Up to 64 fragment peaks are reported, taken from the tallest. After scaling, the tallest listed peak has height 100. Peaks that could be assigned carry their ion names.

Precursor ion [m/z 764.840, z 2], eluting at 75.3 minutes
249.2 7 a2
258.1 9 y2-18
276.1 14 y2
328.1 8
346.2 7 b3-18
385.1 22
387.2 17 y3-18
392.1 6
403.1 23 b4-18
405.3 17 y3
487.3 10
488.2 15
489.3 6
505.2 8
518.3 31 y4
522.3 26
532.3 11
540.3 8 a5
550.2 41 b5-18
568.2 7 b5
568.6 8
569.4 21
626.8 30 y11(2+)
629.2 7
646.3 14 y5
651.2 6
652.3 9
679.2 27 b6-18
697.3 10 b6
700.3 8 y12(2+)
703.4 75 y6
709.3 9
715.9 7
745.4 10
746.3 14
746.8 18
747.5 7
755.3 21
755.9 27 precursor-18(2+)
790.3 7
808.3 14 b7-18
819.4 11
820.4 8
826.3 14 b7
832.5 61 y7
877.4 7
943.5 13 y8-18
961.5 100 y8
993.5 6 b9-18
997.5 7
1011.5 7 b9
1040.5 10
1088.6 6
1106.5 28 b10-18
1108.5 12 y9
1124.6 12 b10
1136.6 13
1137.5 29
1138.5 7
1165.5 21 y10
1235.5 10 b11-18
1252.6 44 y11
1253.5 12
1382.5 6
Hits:
- EFSGFEEGQLEEK, 0.99
Mods: none; Chemical formula: C67H97N15O26; Share of listed intensity explained: 66%; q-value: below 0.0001; Protein's organism: Prymnesium parvum; Neutral mass: 1527.665 Da

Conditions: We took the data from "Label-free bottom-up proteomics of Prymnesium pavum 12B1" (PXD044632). Taxonomy: Prymnesium parvum. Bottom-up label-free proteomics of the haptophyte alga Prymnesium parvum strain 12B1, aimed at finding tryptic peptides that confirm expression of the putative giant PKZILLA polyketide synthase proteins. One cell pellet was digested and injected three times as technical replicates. Conditions of this sample: strain: 12B1; material: lyophilized cell pellet; extract: tryptic peptides (urea/SDS lysate). Peptides were produced with trypsin as the protease. Acquisition details: instrument Orbitrap Fusion, fragmentation CID. MS2 resolution: low (0.5 m/z tolerance).